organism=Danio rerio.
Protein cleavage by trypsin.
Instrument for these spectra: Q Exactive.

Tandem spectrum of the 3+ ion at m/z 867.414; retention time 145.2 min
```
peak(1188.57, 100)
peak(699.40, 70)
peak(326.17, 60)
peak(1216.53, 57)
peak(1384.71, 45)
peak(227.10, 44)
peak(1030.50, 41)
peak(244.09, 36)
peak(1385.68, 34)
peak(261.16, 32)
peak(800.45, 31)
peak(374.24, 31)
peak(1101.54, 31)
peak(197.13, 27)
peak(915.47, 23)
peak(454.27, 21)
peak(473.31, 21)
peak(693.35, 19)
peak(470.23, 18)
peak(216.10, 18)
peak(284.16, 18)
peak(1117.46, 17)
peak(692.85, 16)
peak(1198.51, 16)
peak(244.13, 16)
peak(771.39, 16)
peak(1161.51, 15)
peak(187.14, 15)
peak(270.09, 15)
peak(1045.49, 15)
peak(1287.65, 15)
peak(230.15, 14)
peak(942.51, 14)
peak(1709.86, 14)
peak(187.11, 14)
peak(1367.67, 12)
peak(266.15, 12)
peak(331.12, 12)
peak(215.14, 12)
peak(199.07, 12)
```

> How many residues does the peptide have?
Its length is 25 residues.

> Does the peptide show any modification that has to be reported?
No reportable modification.

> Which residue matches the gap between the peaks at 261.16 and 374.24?
The interval measures 113.08 and matches leucine or isoleucine (L/I), residue mass 113.08.

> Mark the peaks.
m/z 261.16: y2
m/z 374.24: y3
m/z 473.31: y4
m/z 699.40: y6
m/z 800.45: y7
m/z 915.47: y8
m/z 1030.50: y9
m/z 1101.54: y10
m/z 1188.57: y11
m/z 1287.65: y12
m/z 1384.71: y13
m/z 692.85: y13²⁺
m/z 1709.86: y16
m/z 244.09: b3
m/z 331.12: b4
m/z 1117.46: b11
m/z 1216.53: b12
m/z 244.13: y2-NH3
m/z 1367.67: y13-NH3
m/z 1198.51: b12-H2O
m/z 1161.51: b23-H2O²⁺
m/z 216.10: a3
m/z 187.11: int VS
m/z 197.13: int VP
m/z 227.10: int PE
m/z 230.15: int TK
m/z 266.15: int PVS-H2O
m/z 284.16: int PVS
m/z 326.17: int PEV
m/z 454.27: int KPEV
m/z 470.23: int PVSAD
m/z 693.35: y13²⁺ M+1

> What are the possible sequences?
{"DGASDSETKPEVPVSADDTPEVLNK": "99%"}

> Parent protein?
Phosphatidate cytidylyltransferase (cds2, Q7SXP9), residues 32 to 56.

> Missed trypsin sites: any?
No missed sites.

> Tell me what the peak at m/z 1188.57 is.
m/z 1188.57 is assigned as y11, that is, the last 11 residues (SADDTPEVLNK), charge 1+.

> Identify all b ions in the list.
b3, b4, b11 and b12.